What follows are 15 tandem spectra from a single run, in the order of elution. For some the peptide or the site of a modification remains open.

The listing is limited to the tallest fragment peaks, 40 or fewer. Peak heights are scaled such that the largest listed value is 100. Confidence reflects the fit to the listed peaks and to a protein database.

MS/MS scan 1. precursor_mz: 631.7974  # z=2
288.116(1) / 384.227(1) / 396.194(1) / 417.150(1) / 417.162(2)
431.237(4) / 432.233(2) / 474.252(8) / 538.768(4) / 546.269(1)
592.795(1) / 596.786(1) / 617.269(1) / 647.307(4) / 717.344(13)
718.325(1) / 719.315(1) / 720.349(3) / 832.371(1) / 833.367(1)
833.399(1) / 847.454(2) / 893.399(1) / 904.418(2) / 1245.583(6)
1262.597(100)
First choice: ADETKATDAGQR
Confidence in the match: highly likely
Other possibilities: -
Mods: none
Protein: ATP synthase subunit delta (atpH, B8H5I3)
Organism: Caulobacter vibrioides
Order not fixed by the main ion series: A1-D2, K5-A6, A9-R12
Peak assignments:
a(3)	288.116
b(4)	417.162
y(4)	431.237
y(9)(2+)	474.252
y(10)(2+)	538.768
y(5)	546.269
y(6)	647.307
b(7)	717.344
b(8)	832.371
b(8) iso1	833.367
precursor	1262.597

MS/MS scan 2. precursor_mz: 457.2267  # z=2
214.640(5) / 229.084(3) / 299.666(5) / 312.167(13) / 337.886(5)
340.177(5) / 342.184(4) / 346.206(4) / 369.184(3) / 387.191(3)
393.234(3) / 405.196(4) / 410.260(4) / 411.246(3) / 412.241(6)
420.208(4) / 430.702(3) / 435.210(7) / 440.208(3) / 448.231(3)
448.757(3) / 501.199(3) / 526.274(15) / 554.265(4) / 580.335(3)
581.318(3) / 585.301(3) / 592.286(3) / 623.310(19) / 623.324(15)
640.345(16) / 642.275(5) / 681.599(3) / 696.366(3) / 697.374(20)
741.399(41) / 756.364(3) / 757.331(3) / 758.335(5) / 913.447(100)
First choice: GDTPDRPR
Confidence in the match: highly likely
Other possibilities: -
Mods: none
Protein: Cation/multidrug efflux pump, AcrB family (acrB3, A0A0H3C7I8)
Organism: Caulobacter vibrioides
Order not fixed by the main ion series: G1-D2, P4-R6, P7-R8
Peak assignments:
y(5)-NH3(2+)	312.167
y(3)-H2O	410.260
y(3)-NH3	411.246
y(7)-NH3(2+)	420.208
precursor-H2O(2+)	448.231
y(4)-NH3	526.274
y(5)-NH3	623.324
y(5)	640.345
b(6)	642.275
y(6)	741.399
precursor	913.447

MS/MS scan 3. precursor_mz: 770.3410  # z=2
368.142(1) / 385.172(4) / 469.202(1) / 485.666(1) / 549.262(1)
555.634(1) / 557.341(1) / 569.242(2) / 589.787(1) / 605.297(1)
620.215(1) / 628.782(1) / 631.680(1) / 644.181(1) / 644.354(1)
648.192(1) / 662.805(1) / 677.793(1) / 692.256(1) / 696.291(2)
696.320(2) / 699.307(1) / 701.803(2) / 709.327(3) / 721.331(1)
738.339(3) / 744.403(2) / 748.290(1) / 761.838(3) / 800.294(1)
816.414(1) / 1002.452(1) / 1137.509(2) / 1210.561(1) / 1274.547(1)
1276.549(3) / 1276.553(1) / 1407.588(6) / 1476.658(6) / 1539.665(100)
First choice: HQHPLQC[+57.0215]TM[+15.9949]EKD
Confidence in the match: highly likely
Other possibilities: -
Mods: carbamidomethylation on C7 and oxidation on M9
Protein: ATP-dependent Clp protease adapter protein ClpS (clpS, B8GZM8)
Organism: Caulobacter vibrioides
Order not fixed by the main ion series: P4-T8, M9-D12
Peak assignments:
b(3)-H2O	385.172
y(9)(2+)	569.242
y(10)-H2O(2+)	628.782
y(11)(2+)	701.803
precursor-CH4SO(2+)	738.339
b(8)	1002.452
y(10)	1274.547
precursor	1539.665

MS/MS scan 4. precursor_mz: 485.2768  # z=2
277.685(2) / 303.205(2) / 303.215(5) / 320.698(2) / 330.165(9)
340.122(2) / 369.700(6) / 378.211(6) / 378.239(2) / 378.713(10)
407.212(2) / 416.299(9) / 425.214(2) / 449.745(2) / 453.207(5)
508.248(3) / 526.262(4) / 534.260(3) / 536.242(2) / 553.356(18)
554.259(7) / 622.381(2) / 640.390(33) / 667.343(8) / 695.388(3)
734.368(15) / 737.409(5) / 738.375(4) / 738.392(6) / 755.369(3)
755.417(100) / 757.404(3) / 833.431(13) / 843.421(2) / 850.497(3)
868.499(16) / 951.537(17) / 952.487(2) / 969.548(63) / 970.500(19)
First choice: TIDSHIKR
Confidence in the match: almost certain
Other possibilities: -
Mods: none
Protein: Two-component response regulator chvI (chvI, A0A0H3C437)
Organism: Caulobacter vibrioides
Order not fixed by the main ion series: K7-R8
Peak assignments:
y(2)	303.215
y(5)(2+)	320.698
b(3)	330.165
y(6)-NH3(2+)	369.700
y(6)(2+)	378.211
y(3)	416.299
internal IDSH	453.207
a(5)	526.262
b(5)-H2O	536.242
y(4)	553.356
b(5)	554.259
y(5)-H2O	622.381
y(5)	640.390
b(6)	667.343
y(6)-H2O	737.409
y(6)-NH3	738.392
y(6)	755.417
y(7)-H2O	850.497
y(7)	868.499
precursor	969.548

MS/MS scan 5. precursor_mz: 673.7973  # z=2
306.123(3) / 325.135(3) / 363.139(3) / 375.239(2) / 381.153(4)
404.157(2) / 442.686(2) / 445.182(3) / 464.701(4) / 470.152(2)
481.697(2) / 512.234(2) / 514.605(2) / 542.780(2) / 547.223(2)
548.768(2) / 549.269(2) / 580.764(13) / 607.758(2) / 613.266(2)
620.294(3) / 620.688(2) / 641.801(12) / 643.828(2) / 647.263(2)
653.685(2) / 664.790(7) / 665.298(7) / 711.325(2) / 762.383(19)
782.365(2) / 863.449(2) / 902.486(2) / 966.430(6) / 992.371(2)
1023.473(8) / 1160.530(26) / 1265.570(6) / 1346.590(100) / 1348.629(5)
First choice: ADHGPSANGM[+15.9949]AFR
Confidence in the match: highly likely
Other possibilities: -
Mods: oxidation on M10
Protein: 4-hydroxyphenylpyruvate dioxygenase (CCNA_02616, A0A0H3CB33)
Organism: Caulobacter vibrioides
Order not fixed by the main ion series: A1-D2, P5-S6, N8-R13
Peak assignments:
b(3)-H2O	306.123
b(4)-H2O	363.139
b(4)	381.153
y(10)(2+)	512.234
b(6)-H2O	547.223
y(11)-CH4SO(2+)	548.768
y(11)-CH4SO(2+) iso1	549.269
y(11)(2+)	580.764
precursor-CH4SO(2+)	641.801
precursor-H2O(2+)	664.790
precursor-NH3(2+)	665.298
y(6)	711.325
y(7)	782.365
y(10)	1023.473
y(11)	1160.530
precursor	1346.590

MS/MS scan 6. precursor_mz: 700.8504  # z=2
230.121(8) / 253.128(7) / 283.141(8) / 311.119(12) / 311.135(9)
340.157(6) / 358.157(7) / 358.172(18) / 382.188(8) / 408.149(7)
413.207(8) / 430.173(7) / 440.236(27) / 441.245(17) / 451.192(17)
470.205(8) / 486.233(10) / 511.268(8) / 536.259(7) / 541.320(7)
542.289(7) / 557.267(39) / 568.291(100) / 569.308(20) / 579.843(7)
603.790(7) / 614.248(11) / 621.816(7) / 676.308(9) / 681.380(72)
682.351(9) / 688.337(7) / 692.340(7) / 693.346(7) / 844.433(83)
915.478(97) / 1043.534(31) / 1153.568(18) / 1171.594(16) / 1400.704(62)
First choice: SAAQQAYIGAGHAR
Confidence in the match: almost certain
Other possibilities: -
Mods: none
Protein: Metallo-dependent hydrolase (CCNA_03225, A0A0H3CCS1)
Organism: Caulobacter vibrioides
Order not fixed by the main ion series: S1-A2, G11-R14
Peak assignments:
b(4)-H2O	340.157
b(4)	358.172
y(4)	440.236
b(5)	486.233
y(5)	511.268
b(6)	557.267
y(6)	568.291
y(12)(2+)	621.816
y(7)	681.380
precursor-NH3(2+)	692.340
y(8)	844.433
y(9)	915.478
y(10)	1043.534
y(11)	1171.594
precursor	1400.704

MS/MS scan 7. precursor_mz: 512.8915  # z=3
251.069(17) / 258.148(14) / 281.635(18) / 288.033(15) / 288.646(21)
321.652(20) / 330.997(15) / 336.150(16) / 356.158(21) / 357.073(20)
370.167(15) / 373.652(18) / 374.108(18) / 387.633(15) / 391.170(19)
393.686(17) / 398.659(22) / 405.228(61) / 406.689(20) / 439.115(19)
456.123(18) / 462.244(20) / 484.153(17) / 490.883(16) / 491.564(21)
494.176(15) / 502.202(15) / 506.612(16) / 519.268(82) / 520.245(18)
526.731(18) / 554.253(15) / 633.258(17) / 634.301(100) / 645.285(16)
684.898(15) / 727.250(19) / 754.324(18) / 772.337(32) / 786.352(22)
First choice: GEIHTM[+15.9949]SMDGGVMR
Confidence in the match: about even
Other possibilities: GEIHTMSM[+15.9949]DGGVMR, less likely
Protein: Copper(I)-binding protein (CCNA_03617, A0A0H3CFF5)
Organism: Caulobacter vibrioides
Peak assignments, assuming the first:
y(3)	405.228
y(4)	462.244
y(5)	519.268
b(5)-H2O	520.245
y(6)	634.301
b(7)-H2O	754.324
b(7)	772.337

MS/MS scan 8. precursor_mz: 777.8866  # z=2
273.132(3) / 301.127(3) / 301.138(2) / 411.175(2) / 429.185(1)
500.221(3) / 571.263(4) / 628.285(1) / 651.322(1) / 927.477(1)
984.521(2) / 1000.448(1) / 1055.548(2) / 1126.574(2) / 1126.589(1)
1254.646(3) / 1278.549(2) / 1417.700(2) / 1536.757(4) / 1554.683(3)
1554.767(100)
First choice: HYQAAGPVDDNVLR
Confidence in the match: highly likely
Other possibilities: -
Mods: none
Protein: Deoxyhypusine synthase-like protein (CC_0359, Q9AB72)
Organism: Caulobacter vibrioides
Order not fixed by the main ion series: P7-R14
Peak assignments:
a(2)	273.132
b(2)	301.127
b(3)-H2O	411.175
b(3)	429.185
b(4)	500.221
b(5)	571.263
b(6)	628.285
y(8)	927.477
y(9)	984.521
y(10)	1055.548
y(11)	1126.589
y(12)	1254.646
y(13)	1417.700
precursor	1554.767

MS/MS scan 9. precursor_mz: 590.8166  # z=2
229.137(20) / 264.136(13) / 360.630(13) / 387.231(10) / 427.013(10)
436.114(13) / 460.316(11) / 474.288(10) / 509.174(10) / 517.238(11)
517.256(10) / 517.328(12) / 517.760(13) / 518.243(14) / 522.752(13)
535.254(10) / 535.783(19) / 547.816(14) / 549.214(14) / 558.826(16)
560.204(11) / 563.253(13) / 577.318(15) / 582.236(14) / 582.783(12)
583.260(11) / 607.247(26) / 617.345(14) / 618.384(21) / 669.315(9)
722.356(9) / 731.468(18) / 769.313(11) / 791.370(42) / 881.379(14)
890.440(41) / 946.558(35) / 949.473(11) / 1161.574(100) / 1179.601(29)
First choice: SM[+15.9949]NTLTASVIK
Confidence in the match: highly likely
Other possibilities: -
Mods: oxidation on M2
Protein: Multifunctional fatty acid oxidation complex subunit alpha FadJ (CCNA_00074, A0A0H3C4F3)
Organism: Caulobacter vibrioides
Order not fixed by the main ion series: S1-M2, N3-T4, T6-K11
Peak assignments:
a(5)	535.254
b(5)	563.253
y(6)	618.384
y(7)	731.468
y(9)	946.558

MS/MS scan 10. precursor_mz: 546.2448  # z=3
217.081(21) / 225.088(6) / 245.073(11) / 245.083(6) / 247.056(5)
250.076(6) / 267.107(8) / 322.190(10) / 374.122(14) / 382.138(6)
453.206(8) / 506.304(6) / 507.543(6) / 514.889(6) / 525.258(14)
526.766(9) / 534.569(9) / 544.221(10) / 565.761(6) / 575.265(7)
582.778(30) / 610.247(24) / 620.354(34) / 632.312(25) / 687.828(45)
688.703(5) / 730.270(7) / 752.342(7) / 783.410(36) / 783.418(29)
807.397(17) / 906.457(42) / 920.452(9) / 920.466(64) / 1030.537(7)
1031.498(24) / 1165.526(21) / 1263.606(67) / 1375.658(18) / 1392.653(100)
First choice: DEEVDEHYNAIFR
Confidence in the match: almost certain
Other possibilities: -
Mods: none
Protein: Phosphate-specific transport system accessory protein PhoU homolog (phoU, B8GYG5)
Organism: Caulobacter vibrioides
Order not fixed by the main ion series: D1-E2, A10-I11, F12-R13
Peak assignments:
a(2)	217.081
b(2)	245.073
internal EH	267.107
y(2)	322.190
b(3)	374.122
internal DEH	382.138
y(4)	506.304
y(8)(2+)	525.258
y(9)(2+)	582.778
y(5)	620.354
y(10)(2+)	632.312
y(11)-H2O(2+)	687.828
y(12)-H2O(2+)	752.342
y(6)	783.418
y(7)	920.466
y(8)-H2O	1031.498
y(10)	1263.606
y(11)	1392.653

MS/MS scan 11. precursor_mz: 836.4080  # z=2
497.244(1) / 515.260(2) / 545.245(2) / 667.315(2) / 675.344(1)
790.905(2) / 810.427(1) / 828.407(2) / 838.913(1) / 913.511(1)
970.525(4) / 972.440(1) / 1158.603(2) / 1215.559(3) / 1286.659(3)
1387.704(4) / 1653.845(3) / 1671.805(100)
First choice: C[+57.0215]RIDTPTELEYFK
Confidence in the match: highly likely
Other possibilities: -
Mods: carbamidomethylation on C1
Protein: Aconitate hydratase (acnA, A0A0H3CE29)
Organism: Caulobacter vibrioides
Order not fixed by the main ion series: C1-D4, T5-T7, E8-E10, Y11-K13
Peak assignments:
b(4)	545.245
y(6)	828.407
b(10)	1215.559
precursor	1671.805
Another precursor seems to contribute: VWTGASTGPELDGALAK [z=2] - b(5) 515.260, y(10) 970.525, y(12) 1158.603, y(14) 1286.659, y(15) 1387.704

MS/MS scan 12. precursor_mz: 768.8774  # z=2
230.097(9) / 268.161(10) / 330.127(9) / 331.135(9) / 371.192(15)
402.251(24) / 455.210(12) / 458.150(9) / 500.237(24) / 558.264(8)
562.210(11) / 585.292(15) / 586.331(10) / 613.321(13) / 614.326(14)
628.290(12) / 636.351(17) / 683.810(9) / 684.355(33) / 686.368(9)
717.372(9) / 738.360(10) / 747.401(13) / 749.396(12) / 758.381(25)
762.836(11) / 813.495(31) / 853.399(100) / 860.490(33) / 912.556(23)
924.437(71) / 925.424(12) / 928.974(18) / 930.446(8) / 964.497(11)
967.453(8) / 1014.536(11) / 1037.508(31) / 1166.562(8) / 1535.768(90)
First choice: AVAEELAGC[+57.0215]FSGAVR
Confidence in the match: highly likely
Other possibilities: -
Mods: carbamidomethylation on C9
Protein: CRP-family transcription regulator FtrB (ftrB, A0A0H3C866)
Organism: Caulobacter vibrioides
Order not fixed by the main ion series: A1-E4, G8-C9, F10-S11, G12-R15
Peak assignments:
b(4)	371.192
y(4)	402.251
b(5)	500.237
b(6)	613.321
y(6)	636.351
b(7)	684.355
y(8)	853.399
y(9)	924.437
y(10)	1037.508
y(11)	1166.562

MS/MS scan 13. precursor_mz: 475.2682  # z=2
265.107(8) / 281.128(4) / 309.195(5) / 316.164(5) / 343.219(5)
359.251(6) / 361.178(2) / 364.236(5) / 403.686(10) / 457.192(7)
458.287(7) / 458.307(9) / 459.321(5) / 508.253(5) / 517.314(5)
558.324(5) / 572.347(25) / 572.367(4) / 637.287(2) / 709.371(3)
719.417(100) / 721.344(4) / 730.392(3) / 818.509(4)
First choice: MVFNVLAR
Confidence in the match: highly likely
Other possibilities: -
Mods: none
Protein: HipA-family phosphatidylinositol 3/4-kinase (CCNA_02858, A0A0H3CA56)
Organism: Caulobacter vibrioides
Order not fixed by the main ion series: M1-V2, V5-R8
Peak assignments:
y(4)	458.307
y(5)	572.347
y(6)	719.417

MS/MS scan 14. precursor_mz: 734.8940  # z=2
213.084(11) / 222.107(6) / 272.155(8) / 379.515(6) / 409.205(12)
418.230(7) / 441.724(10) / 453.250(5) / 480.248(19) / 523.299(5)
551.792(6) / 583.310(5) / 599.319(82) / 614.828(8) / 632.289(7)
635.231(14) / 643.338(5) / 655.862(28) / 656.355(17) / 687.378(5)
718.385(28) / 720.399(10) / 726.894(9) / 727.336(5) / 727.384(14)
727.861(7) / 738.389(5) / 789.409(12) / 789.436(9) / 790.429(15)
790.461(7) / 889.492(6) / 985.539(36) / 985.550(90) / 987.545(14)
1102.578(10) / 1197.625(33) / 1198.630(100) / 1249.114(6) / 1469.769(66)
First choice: SALPDPVAPFAVER
Confidence in the match: highly likely
Other possibilities: -
Mods: none
Protein: Holdfast glycosyl transferase family 2 protein HfsL (hfsL, A0A0H3C8V6)
Organism: Caulobacter vibrioides
Order not fixed by the main ion series: S1-A2, P4-D5, P6-V7, P9-R14
Peak assignments:
b(3)	272.155
internal PDPVA	480.248
y(11)(2+)	599.319
y(12)(2+)	655.862
y(6)	718.385
y(7)	789.436
y(9)	985.550
y(11)	1197.625

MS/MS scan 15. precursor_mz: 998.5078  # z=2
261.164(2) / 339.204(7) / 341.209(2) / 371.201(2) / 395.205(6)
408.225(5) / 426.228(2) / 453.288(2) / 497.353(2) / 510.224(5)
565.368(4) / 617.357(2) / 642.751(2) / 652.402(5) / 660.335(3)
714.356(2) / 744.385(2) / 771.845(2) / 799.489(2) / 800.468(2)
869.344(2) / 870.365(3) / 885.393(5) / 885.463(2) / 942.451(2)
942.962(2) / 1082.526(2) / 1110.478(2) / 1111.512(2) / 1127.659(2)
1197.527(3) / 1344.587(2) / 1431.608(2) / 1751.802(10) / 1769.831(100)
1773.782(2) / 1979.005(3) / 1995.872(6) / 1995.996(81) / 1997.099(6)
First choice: LLPLQSFSLQETEDGYR
Confidence in the match: highly likely
Other possibilities: -
Mods: none
Protein: Uncharacterized protein (CCNA_03216, A0A0H3CB22)
Organism: Caulobacter vibrioides
Order not fixed by the main ion series: P3-Q5, S8-Q10, E11-E13, G15-R17
Peak assignments:
internal PLQ	339.204
y(3)	395.205
y(4)	510.224
b(5)	565.368
b(6)	652.402
internal PLQSFS	660.335
y(13)-NH3(2+)	771.845
b(10)	1127.659
y(10)	1197.527
y(11)	1344.587
y(15)-H2O	1751.802
y(15)	1769.831
precursor	1995.996

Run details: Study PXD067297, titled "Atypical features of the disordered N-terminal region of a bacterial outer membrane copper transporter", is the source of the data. Source species: Caulobacter vibrioides NA1000. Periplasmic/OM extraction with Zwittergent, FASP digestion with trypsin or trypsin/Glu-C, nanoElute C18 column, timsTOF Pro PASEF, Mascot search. Recorded for this sample: strain: NA1000; medium: PYE. Digestion was done with trypsin. Source instrument: timsTOF Pro.